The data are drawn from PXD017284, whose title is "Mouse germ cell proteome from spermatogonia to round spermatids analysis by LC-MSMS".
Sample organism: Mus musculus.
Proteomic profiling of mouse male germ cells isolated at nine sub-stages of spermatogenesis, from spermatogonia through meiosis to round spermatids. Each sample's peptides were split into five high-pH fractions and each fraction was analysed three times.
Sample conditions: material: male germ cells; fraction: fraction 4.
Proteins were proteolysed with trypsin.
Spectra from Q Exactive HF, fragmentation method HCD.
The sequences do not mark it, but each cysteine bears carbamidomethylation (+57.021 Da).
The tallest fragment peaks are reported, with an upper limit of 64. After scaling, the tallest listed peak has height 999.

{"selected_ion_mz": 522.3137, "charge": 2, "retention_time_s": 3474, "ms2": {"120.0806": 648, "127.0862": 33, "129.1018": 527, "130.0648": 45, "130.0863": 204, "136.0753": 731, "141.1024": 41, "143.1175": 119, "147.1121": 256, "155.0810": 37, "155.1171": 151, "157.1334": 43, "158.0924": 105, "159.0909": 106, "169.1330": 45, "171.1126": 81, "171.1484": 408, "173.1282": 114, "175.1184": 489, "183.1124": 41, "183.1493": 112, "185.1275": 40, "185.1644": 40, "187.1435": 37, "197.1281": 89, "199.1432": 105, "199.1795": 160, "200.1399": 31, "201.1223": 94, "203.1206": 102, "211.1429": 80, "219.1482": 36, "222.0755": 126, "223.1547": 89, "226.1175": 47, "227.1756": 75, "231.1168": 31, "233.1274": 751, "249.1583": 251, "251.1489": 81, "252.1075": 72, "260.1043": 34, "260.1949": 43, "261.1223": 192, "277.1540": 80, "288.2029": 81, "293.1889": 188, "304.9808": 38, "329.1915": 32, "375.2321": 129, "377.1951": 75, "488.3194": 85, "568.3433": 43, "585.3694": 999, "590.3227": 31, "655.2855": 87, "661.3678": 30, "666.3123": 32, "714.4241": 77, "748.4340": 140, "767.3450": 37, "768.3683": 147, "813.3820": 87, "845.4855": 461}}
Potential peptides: {"VVPYPISLR": "99%"}
Elemental formula: C50H82N12O12; Bonds covered: 7 of 8; Protein match: Heat shock 70 kDa protein 4 (Hspa4, Q61316); Position in protein: 397-405; Protein's organism: Mus musculus; Order taken from the database: none
Annotated peaks: 175.1184 -> y1; 288.2029 -> y2; 375.2321 -> y3; 488.3194 -> y4; 585.3694 -> y5; 293.1889 -> y5++; 748.4340 -> y6; 845.4855 -> y7; 199.1432 -> b2; 158.0924 -> y1-NH3; 568.3433 -> y5-NH3; 171.1484 -> a2; 169.1330 -> internal VP-CO; 173.1282 -> internal IS-CO; 183.1124 -> internal IS-H2O; 183.1493 -> internal PI-CO; 197.1281 -> internal VP; 201.1223 -> internal IS; 211.1429 -> internal PI; 233.1274 -> internal PY-CO; 261.1223 -> internal PY; 136.0753 -> Imm-Y